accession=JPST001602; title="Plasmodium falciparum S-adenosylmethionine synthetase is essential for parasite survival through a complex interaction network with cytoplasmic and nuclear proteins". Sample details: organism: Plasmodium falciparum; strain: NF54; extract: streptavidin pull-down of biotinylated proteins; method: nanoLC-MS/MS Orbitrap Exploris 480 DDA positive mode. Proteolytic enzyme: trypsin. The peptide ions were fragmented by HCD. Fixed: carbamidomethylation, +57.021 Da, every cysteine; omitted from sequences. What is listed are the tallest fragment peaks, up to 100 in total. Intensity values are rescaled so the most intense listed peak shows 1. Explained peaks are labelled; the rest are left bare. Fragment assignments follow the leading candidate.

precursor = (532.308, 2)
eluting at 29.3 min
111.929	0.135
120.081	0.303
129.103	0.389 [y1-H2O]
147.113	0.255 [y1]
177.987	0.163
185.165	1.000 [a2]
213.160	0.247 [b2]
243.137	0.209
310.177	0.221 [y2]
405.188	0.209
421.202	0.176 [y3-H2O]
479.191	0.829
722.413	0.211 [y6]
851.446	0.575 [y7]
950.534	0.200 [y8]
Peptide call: IVEGLLEYK (99%)
Elemental formula: C50H82N10O15
Matched intensity: 64%
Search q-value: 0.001
Neutral mass: 1062.601 Da